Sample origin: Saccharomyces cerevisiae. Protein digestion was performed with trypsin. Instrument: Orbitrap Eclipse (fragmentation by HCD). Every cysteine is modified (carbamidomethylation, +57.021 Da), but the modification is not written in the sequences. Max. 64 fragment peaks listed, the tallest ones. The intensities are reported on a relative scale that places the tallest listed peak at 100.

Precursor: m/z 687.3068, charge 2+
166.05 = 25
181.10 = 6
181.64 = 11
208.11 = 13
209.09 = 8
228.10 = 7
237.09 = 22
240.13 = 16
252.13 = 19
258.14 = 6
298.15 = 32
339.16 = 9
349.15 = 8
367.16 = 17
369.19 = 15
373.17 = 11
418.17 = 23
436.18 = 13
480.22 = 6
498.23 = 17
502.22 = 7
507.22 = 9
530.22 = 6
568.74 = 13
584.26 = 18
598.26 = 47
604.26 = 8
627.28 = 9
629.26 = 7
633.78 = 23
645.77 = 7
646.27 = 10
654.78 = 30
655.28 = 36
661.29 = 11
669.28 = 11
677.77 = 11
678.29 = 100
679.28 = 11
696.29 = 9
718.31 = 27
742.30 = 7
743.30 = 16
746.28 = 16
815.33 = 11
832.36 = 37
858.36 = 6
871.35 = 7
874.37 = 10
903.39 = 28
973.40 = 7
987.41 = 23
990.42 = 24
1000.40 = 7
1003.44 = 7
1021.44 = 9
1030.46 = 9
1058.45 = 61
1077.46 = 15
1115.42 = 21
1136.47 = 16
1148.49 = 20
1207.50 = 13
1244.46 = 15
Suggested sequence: QPASSANGYEAHAA
Chance of being right: 99%
Close rivals: none
Modifications: none; Monoisotopic mass: 1372.6008 Da; Bond coverage: 10 of 13; From protein: Increased sodium tolerance protein 2 (IST2, P38250); Observed mass: 1372.599 Da
Interpreted peaks:
678.29 parent-H2O++
1058.45 b11-H2O
598.26 b12-H2O++
832.36 y8
298.15 y3
903.39 y9
718.31 y7
990.42 y10
987.41 b10-H2O
633.78 b13-H2O++
1148.49 y12
367.16 b4-NH3
498.23 y5
1077.46 y11
369.19 y4
208.11 b2-H2O
815.33 y8-NH3
661.29 y6
696.29 b8-NH3
209.09 b2-NH3
973.40 y10-NH3
858.36 b9-H2O
530.22 y11-H2O++
480.22 y5-H2O